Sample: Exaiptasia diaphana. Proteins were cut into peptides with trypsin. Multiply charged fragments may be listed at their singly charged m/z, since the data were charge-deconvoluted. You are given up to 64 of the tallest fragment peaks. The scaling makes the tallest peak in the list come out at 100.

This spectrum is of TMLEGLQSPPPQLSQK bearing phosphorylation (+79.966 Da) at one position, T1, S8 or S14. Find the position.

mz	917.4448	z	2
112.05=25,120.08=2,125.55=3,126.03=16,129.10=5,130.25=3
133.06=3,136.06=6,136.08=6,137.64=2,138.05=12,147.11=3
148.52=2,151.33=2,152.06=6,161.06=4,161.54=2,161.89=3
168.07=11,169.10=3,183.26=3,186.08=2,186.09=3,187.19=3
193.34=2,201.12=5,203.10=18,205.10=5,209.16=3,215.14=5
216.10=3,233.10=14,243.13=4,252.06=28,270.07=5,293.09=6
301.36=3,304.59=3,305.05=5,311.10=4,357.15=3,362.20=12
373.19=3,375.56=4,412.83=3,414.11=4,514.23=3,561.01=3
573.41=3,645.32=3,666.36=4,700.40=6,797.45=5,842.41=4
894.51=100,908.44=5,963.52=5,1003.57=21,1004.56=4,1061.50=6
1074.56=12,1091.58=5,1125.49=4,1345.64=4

The ions y3 at 362.20, y6 at 700.40 and y8 at 894.51 fit S8 and not S14. Localization to S8 is in line with b2 at 233.10 and y9 at 1061.50; localization to T1 is not. The modified site is S8, giving TMLEGLQS[+79.9663]PPPQLSQK.

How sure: secure
What each peak is: y1 at 147.11, y3 at 362.20, y6 at 700.40, y7 at 797.45, y8 at 894.51, y9 at 1061.50, b2 at 233.10, y1-H2O at 129.10, y9-H3PO4 at 963.52, y10-H3PO4 at 1091.58, b5-H2O at 514.23, b8-H3PO4 at 842.41, a2 at 205.10, prec-H2O++ at 908.44